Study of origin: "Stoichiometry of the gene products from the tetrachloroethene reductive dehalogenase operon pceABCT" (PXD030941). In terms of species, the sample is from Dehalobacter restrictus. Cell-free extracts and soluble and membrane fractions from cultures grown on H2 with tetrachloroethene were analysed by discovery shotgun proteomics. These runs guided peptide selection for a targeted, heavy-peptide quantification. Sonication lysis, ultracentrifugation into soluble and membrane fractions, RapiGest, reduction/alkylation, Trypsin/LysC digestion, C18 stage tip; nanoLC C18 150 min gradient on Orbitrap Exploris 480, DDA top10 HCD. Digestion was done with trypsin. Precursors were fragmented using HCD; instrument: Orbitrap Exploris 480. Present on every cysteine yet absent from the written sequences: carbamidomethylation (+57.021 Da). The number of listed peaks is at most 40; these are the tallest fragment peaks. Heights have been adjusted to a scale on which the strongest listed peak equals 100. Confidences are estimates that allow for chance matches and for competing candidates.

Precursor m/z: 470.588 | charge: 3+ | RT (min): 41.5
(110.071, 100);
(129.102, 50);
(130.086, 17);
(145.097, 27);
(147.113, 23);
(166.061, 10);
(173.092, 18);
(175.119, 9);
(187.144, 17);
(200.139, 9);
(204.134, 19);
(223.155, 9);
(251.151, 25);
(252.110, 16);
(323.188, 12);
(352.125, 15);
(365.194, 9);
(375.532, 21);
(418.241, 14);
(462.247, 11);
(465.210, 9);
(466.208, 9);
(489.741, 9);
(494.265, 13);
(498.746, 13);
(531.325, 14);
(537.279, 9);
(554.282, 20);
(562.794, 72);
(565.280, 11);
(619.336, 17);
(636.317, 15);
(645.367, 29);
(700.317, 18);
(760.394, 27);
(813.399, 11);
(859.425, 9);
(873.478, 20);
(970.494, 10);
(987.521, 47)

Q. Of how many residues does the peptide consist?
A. A total of 12 residues.

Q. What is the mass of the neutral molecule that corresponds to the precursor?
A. A neutral mass of 1408.742 Da follows from (m/z − 1.00728) × 3.

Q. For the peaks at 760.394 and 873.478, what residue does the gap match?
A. They sit 113.084 apart, and that matches leucine or isoleucine (L/I) (residue mass 113.084).

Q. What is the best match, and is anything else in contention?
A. ATLHNLDNIRDK
P(correct): 0.99

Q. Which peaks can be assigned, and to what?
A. imm(H) at 110.071 | y(9) 2+ at 562.794 | y(1)-H2O at 129.102 | y(8) at 987.521 | y(5) at 645.367 | y(6) at 760.394 | a(2) at 145.097 | int(LH) at 251.151 | y(1) at 147.113 | y(9) 3+ at 375.532 | y(9)-NH3 2+ at 554.282 | y(7) at 873.478 | b(2) at 173.092 | y(1)-NH3 at 130.086 | y(10) 2+ at 619.336 | int(HN) at 252.110 | y(4) at 531.325 | y(3) at 418.241 | y(8) 2+ at 494.265 | y(5) 2+ at 323.188 | y(8)-NH3 at 970.494 | int(LHN) at 365.194 | int(LH-CO) at 223.155 | b(5) at 537.279